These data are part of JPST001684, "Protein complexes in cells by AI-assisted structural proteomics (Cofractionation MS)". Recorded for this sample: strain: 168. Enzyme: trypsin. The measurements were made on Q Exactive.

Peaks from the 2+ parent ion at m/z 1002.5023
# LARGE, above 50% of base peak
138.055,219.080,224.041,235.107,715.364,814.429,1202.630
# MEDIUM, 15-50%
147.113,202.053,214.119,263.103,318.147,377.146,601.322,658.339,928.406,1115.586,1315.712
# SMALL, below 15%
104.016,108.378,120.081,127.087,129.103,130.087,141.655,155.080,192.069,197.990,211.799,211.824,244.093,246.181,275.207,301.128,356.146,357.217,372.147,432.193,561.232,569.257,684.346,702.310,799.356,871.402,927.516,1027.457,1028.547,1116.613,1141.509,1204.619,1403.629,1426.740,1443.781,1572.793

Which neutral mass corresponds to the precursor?
2002.990 Da, from (m/z − 1.00728) × 2.

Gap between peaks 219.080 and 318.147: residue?
The difference is 99.067, which corresponds to valine (V), residue mass 99.068.

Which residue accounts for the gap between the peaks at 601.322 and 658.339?
The peaks are 57.017 apart, matching glycine (G) with residue mass 57.021.

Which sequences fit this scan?
  AM[Oxidation]VNEQLSSTIVGGPEEVK (prob. 99%)

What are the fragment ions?
129.103 = y1-H2O, 130.087 = y1-NH3, 147.113 = y1, 155.080 = b2-CH4SO, 214.119 = internal-VN, 219.080 = b2, 244.093 = internal-NE, 246.181 = y2, 318.147 = b3, 356.146 = internal-PEE, 357.217 = y3-H2O, 432.193 = b4, 561.232 = b5, 601.322 = y5, 658.339 = y6, 715.364 = y7, 814.429 = y8, 871.402 = b8-H2O, 927.516 = y9, 1028.547 = y10, 1115.586 = y11, 1202.630 = y12, 1315.712 = y13, 1426.740 = y14-NH3, 1443.781 = y14, 1572.793 = y15

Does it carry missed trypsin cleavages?
None.